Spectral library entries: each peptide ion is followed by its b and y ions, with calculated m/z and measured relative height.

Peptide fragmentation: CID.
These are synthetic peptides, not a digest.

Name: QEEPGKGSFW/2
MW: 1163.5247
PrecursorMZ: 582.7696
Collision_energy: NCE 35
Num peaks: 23
205.097 17 y1
258.108 8 b2
335.164 1 b6²⁺
341.171 1 y6²⁺
352.166 18 y2
387.151 16 b3
389.698 63 y7²⁺
407.190 1 b8²⁺
439.198 1 y3
454.219 3 y8²⁺
480.725 2 b9²⁺
496.219 11 y4
518.740 1 y9²⁺
541.225 1 b5
624.314 2 y5
669.320 2 b6
681.336 9 y6
726.342 1 b7
778.388 100 y7
813.374 2 b8
907.431 16 y8
960.442 8 b9
1036.473 1 y9

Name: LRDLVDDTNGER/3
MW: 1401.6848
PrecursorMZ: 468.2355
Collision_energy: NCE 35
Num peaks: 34
175.119 15 y1
181.095 2 y3²⁺
193.113 2 b3²⁺
238.117 8 y4²⁺
249.655 9 b4²⁺
270.192 10 b2
288.640 25 y5²⁺
299.190 36 b5²⁺
304.162 15 y2
346.154 33 y6²⁺
356.703 41 b6²⁺
361.183 85 y3
385.219 15 b3
403.667 39 y7²⁺
414.217 48 b7²⁺
453.202 42 y8²⁺
464.740 1 b8²⁺
475.226 80 y4
498.303 50 b4
509.744 5 y9²⁺
521.762 68 b9²⁺
550.273 16 b10²⁺
567.257 9 y10²⁺
576.274 77 y5
597.372 100 b5
614.794 17 b11²⁺
645.308 12 y11²⁺
691.301 24 y6
712.399 39 b6
806.328 39 y7
827.426 18 b7
905.396 1 y8
928.473 4 b8
1018.480 1 y9

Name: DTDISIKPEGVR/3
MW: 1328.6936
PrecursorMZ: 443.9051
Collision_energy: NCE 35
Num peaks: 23
166.108 1 y3²⁺
175.119 3 y1
217.082 8 b2
274.187 1 y2
279.156 9 y5²⁺
331.209 3 y3
332.109 14 b3
343.203 25 y6²⁺
387.206 4 b7²⁺
399.745 16 y7²⁺
443.261 1 y8²⁺
460.251 2 y4
499.803 13 y9²⁺
500.253 13 b9²⁺
528.764 1 b10²⁺
532.225 3 b5
557.304 100 y5
557.317 100 y10²⁺
607.841 1 y11²⁺
645.309 2 b6
685.399 11 y6
773.404 1 b7
798.483 1 y7

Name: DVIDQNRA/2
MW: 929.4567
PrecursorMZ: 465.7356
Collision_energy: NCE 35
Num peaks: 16
215.103 51 b2
244.632 1 y4²⁺
246.156 3 y2
302.146 1 y5²⁺
328.187 23 b3
358.688 85 y6²⁺
360.199 15 y3
421.212 35 b7²⁺
443.214 13 b4
488.258 19 y4
571.272 6 b5
603.284 91 y5
685.315 2 b6
716.369 100 y6
815.437 1 y7
841.416 1 b7

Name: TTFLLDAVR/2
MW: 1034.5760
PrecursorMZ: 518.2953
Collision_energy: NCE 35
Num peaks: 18
175.119 11 y1
203.103 20 b2
274.187 7 y2
287.171 2 y5²⁺
345.224 8 y3
350.171 12 b3
417.248 31 y7²⁺
460.251 43 y4
463.255 25 b4
467.771 3 y8²⁺
573.336 55 y5
576.339 18 b5
686.420 34 y6
691.366 5 b6
762.403 5 b7
833.488 100 y7
861.472 8 b8
934.536 1 y8

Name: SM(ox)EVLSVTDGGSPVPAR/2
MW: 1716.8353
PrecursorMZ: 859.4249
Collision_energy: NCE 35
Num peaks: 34
246.156 1 y2
343.209 98 y3
364.117 6 b3
370.706 1 y8²⁺
428.220 2 y9²⁺
442.277 4 y4
463.186 19 b4
528.278 2 y11²⁺
539.330 68 y5
571.794 1 y12²⁺
576.270 21 b5
626.362 27 y6
628.336 4 y13²⁺
663.302 10 b6
683.383 14 y7
740.405 47 y8
742.391 8 y15²⁺
762.370 23 b7
855.432 2 y9
863.418 1 b8
956.480 100 y10
978.445 11 b9
1035.466 5 b10
1055.548 28 y11
1092.488 11 b11
1142.580 65 y12
1179.520 33 b12
1255.664 31 y13
1276.573 1 b13
1354.733 5 y14
1375.641 73 b14
1472.694 1 b15
1483.775 4 y15
1543.731 7 b16